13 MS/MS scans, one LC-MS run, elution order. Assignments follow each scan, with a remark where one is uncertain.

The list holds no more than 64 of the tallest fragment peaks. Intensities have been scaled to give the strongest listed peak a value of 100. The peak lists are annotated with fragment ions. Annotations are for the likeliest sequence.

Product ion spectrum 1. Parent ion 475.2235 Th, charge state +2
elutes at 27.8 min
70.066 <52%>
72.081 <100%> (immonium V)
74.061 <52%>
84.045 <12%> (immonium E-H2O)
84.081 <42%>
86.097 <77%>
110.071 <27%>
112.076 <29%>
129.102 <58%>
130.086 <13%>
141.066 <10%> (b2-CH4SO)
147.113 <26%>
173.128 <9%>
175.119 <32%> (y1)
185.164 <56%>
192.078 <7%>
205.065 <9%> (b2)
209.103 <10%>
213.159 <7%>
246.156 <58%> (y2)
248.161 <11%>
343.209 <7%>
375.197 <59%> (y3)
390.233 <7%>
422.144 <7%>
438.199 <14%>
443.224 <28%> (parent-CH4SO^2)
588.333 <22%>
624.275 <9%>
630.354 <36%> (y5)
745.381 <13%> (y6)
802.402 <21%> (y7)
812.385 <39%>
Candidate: M[Oxidation]GDK[Formyl]VEAR (0.90)
Cleavages seen: 6 of 7; Observed mass: 948.432 Da

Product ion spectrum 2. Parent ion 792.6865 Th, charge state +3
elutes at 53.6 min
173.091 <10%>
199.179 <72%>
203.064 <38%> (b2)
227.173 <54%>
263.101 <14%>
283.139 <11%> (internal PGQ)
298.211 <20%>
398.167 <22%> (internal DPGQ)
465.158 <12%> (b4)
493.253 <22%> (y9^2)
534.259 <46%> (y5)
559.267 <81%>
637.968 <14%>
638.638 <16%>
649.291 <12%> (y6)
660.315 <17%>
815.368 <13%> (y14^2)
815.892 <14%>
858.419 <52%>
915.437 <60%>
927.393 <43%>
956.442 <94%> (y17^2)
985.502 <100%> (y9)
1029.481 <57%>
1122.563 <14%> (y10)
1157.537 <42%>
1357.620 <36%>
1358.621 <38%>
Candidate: SDFDPGQDTYQHPPK[Methyl]DSSGQR (0.35)
Observed mass: 2375.038 Da

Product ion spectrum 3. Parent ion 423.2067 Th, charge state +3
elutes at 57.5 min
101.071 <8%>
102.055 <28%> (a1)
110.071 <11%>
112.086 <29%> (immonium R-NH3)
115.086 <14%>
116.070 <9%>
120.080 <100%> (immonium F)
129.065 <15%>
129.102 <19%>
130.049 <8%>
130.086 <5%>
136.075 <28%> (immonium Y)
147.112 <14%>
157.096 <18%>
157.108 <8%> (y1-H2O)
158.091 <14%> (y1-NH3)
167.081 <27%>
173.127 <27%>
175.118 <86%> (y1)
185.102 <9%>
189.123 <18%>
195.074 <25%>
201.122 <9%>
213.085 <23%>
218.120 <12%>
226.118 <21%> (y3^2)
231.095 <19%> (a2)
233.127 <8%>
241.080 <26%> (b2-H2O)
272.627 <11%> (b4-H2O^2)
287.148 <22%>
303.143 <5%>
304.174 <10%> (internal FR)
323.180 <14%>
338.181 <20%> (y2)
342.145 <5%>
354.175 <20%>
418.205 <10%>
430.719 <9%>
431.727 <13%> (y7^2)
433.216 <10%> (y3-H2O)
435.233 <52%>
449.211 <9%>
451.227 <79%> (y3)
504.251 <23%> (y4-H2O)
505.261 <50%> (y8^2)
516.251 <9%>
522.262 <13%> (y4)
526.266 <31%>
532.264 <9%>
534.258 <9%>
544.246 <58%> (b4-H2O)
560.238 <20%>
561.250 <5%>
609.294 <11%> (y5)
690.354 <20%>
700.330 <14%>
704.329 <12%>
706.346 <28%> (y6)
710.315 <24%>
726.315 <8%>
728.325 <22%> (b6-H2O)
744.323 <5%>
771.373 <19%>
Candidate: EEFRPSAP[Oxidation]YR (0.70)
Observed mass: 1266.598 Da

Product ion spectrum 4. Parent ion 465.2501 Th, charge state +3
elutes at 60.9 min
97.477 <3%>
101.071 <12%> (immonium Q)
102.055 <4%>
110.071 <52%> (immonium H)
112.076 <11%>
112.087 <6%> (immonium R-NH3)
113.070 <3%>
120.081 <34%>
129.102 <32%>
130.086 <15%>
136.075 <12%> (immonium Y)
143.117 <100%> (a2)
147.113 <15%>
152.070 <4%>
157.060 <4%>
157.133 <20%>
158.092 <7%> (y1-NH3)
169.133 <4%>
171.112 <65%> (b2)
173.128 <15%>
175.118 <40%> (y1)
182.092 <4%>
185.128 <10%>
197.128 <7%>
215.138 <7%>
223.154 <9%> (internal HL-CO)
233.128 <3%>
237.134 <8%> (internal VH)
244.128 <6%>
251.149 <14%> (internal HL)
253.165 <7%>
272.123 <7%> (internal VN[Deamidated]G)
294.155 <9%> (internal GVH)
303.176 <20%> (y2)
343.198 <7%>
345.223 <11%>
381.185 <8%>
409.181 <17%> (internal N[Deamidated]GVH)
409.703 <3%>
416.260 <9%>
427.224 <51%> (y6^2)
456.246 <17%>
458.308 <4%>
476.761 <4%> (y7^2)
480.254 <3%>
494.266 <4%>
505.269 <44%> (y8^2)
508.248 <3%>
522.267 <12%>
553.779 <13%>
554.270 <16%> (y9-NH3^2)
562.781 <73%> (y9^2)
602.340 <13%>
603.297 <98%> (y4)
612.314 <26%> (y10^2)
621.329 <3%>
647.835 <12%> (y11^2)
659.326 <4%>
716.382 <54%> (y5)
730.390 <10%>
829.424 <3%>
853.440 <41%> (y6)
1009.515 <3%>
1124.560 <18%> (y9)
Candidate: VAVN[Deamidated]GVHLHYQR (0.99)
Cleavages seen: 10 of 11; Organism: Mus musculus; Observed mass: 1392.728 Da

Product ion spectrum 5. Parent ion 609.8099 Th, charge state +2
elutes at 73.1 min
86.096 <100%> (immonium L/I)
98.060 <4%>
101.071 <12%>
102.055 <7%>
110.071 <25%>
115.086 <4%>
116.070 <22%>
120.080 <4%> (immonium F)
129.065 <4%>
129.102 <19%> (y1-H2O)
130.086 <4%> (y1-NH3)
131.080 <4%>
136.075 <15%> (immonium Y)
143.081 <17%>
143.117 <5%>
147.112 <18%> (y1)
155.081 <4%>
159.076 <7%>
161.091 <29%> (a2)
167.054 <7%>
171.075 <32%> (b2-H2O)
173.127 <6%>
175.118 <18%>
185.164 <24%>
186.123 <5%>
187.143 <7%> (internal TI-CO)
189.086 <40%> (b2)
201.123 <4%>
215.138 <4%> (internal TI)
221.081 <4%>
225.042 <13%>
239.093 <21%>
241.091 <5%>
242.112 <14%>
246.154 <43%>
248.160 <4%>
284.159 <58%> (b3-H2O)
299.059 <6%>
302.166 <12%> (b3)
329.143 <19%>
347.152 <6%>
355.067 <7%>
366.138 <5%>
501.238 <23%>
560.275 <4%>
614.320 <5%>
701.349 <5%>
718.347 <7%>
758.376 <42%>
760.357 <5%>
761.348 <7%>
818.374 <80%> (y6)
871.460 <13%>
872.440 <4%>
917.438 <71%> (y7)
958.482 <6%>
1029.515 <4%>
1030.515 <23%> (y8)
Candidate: STIVC[Trioxidation]PYFIK (0.35)
Observed mass: 1217.605 Da

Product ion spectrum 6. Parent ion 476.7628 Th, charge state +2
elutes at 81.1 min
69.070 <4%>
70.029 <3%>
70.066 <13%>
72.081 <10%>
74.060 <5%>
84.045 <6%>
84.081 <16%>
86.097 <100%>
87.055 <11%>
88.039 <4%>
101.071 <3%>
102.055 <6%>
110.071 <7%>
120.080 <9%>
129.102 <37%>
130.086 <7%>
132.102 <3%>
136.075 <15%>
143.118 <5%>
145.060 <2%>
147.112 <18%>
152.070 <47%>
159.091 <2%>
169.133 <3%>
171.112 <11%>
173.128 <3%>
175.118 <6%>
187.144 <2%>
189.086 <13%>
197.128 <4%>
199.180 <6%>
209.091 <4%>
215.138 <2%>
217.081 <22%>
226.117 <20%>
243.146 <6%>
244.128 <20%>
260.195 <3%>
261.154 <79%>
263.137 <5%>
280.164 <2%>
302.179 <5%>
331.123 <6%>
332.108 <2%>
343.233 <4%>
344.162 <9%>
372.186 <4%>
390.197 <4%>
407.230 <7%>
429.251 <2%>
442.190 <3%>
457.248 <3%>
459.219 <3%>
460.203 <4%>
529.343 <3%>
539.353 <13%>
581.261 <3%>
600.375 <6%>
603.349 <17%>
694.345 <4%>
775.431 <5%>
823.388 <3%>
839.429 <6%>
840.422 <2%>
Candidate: not identified
Observed mass: 951.511 Da

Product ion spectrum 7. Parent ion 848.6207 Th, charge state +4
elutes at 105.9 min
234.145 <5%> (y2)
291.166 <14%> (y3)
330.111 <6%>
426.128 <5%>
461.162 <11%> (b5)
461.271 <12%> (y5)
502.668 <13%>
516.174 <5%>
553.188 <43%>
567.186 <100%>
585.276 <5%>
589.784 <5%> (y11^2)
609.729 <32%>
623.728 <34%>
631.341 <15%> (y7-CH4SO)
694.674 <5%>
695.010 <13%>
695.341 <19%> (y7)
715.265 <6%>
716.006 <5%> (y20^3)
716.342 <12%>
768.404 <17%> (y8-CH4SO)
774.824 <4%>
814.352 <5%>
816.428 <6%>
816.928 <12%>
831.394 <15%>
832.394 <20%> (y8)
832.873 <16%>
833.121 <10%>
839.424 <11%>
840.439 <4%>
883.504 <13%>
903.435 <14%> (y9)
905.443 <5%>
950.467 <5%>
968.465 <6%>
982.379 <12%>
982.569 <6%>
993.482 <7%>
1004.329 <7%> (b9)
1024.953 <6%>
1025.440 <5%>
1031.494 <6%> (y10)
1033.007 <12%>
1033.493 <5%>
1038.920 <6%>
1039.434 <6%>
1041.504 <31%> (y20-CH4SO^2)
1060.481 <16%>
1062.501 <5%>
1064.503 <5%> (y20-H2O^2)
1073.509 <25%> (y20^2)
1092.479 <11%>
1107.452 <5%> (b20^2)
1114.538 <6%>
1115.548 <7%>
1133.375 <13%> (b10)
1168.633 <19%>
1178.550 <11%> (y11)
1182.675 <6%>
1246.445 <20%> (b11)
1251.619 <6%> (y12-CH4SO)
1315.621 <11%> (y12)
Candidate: SGNSDVYENEIPGGQYTNLHFQAHSM[Oxidation]GLGSK + a calcium ion in place of two protons (+37.947 Da) (site open) (0.40)
Observed mass: 3390.454 Da

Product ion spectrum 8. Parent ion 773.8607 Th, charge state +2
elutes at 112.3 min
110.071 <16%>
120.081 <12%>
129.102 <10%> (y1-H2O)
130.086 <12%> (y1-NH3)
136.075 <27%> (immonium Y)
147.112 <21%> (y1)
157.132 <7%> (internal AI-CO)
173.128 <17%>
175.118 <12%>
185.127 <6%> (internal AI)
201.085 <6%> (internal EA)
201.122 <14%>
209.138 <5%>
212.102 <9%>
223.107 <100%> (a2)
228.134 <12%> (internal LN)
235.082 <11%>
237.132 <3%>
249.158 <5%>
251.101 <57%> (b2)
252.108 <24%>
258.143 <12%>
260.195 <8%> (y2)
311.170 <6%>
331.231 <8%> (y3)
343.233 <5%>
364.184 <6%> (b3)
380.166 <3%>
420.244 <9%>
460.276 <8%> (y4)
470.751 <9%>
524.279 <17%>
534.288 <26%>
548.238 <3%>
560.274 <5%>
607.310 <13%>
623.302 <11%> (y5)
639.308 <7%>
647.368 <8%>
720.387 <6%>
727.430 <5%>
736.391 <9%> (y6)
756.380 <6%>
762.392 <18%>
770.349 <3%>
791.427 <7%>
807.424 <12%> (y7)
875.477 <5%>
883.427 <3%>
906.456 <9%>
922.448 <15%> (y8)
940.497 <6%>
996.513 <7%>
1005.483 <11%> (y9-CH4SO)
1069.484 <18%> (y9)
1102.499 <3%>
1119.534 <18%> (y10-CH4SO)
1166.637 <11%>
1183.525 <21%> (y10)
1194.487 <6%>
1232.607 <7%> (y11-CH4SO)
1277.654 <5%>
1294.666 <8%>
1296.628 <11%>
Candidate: SYLNM[Oxidation]DAIM[Dioxidation]EAIK (0.90)
Cleavages seen: 11 of 12; Organism: Mus musculus; Observed mass: 1545.707 Da

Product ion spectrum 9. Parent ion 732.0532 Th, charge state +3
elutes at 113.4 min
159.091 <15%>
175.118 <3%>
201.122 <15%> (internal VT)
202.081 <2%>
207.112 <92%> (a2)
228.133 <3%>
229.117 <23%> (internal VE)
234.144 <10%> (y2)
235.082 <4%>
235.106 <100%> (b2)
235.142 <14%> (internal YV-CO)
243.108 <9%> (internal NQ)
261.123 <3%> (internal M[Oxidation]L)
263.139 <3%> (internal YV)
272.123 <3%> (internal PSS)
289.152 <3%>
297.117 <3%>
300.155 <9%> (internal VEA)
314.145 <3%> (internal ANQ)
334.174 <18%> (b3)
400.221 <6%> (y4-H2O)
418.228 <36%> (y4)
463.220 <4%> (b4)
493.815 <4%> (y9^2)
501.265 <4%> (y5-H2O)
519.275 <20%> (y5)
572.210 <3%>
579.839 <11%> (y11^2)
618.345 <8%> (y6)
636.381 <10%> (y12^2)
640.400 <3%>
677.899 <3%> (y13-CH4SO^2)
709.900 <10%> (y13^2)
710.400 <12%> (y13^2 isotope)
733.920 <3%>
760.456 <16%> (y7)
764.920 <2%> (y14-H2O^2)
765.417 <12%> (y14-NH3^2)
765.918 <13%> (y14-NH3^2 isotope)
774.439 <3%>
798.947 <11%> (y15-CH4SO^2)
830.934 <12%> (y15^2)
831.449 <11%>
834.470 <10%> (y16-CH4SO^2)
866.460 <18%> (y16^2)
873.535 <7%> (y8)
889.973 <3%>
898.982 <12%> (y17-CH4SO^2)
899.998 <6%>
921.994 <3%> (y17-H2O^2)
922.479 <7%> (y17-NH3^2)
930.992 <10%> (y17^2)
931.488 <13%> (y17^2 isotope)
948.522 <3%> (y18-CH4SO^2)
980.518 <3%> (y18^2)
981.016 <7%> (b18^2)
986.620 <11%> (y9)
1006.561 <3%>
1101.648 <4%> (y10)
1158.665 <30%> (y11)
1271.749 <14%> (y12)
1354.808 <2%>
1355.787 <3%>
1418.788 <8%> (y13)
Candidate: AYVEANQM[Oxidation]LGDLIK[Methyl]VTPSSK (0.90)
Cleavages seen: 15 of 19; Observed mass: 2193.138 Da

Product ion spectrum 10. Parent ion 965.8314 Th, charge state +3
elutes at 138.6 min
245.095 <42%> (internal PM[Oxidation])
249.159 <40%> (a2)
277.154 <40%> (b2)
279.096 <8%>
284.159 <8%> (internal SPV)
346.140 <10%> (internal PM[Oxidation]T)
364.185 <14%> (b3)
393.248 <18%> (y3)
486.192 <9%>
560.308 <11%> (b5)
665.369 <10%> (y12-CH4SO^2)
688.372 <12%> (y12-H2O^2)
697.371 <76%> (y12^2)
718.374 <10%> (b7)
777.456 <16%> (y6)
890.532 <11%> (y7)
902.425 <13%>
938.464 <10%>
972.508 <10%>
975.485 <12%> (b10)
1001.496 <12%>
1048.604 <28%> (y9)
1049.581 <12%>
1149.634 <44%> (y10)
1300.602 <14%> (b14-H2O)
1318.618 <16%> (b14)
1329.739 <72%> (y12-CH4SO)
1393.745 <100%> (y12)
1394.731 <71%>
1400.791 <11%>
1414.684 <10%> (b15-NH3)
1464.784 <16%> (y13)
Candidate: YLSPVSAEGAQGGTIAPM[Oxidation]TGTIEK[Formyl]VFVK (0.40)
Observed mass: 2894.472 Da

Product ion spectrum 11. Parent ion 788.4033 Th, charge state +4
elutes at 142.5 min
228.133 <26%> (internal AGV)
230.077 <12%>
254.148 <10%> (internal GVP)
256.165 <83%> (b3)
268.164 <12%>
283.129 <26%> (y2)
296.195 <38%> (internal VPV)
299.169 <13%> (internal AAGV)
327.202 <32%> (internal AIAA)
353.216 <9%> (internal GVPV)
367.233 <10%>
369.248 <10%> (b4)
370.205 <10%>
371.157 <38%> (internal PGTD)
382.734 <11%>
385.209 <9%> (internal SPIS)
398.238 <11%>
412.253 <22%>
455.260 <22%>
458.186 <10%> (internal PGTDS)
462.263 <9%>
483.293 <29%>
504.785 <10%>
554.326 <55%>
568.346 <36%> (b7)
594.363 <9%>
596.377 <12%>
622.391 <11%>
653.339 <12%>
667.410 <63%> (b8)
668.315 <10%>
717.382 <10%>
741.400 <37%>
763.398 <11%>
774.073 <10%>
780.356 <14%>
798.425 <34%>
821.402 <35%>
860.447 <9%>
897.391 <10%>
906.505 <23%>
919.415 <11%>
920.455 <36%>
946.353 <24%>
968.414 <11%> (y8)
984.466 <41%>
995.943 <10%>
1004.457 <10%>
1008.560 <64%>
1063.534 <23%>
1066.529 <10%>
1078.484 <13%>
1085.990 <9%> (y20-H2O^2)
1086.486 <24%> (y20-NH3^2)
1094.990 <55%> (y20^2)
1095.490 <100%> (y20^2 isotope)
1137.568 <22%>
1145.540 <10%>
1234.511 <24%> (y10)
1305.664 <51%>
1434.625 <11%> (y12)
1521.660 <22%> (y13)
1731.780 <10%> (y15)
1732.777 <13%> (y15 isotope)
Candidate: AIAIAAGVPVVPGTDSPISSLHEAHEFSNTY (0.90)
Cleavages seen: 11 of 30; Organism: Mus musculus; Observed mass: 3149.584 Da

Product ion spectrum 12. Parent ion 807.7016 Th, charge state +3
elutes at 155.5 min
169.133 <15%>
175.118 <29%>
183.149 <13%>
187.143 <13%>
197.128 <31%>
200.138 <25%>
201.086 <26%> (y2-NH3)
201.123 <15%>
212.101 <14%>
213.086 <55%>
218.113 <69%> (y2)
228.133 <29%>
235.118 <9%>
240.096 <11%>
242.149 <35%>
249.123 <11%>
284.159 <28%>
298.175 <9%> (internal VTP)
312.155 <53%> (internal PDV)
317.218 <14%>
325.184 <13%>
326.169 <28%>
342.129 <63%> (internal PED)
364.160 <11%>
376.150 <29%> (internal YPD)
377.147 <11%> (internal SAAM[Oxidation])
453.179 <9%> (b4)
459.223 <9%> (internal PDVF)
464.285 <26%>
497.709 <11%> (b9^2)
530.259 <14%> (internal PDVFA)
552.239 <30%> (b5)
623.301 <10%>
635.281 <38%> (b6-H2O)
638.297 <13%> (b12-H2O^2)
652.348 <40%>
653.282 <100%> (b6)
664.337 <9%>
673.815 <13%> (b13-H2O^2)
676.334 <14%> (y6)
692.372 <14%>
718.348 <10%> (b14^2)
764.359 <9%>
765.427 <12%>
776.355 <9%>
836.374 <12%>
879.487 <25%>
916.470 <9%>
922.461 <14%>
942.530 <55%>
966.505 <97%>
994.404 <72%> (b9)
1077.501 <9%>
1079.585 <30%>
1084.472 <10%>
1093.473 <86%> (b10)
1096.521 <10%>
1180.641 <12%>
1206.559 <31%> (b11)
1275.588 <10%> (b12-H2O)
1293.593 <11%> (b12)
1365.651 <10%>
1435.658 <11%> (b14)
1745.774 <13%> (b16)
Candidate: HGEEVTPEDVLSAAM[Oxidation]YPDVFAQ (0.90)
Cleavages seen: 10 of 21; Observed mass: 2420.083 Da

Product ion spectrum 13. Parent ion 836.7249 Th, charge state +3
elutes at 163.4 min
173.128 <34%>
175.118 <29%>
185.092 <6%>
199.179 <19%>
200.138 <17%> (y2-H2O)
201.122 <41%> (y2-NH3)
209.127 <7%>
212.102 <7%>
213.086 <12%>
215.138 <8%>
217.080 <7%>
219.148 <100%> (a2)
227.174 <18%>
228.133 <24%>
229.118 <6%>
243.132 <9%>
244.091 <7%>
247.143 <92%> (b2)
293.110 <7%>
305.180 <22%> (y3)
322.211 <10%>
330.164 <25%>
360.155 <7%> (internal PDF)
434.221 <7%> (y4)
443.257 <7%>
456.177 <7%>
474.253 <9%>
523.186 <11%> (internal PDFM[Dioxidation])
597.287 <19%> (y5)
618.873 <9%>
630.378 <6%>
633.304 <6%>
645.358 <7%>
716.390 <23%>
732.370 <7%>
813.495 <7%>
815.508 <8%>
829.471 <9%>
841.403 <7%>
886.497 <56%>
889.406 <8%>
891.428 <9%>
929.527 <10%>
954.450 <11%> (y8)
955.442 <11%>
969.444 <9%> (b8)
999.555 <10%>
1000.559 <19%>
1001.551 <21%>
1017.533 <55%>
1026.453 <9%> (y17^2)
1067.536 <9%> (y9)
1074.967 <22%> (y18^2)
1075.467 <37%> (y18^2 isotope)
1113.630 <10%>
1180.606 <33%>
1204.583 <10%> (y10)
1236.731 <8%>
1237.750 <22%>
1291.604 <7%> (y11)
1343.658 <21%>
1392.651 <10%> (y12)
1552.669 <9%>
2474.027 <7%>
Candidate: FVIPDFM[Dioxidation]SFTSHIDELYESAK (0.85)
Cleavages seen: 12 of 20; Organism: Mus musculus; Observed mass: 2507.153 Da

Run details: The sample was prepared from Mus musculus. The sample was digested using trypsin. Instrument used: Q Exactive. Fragmentation used: HCD.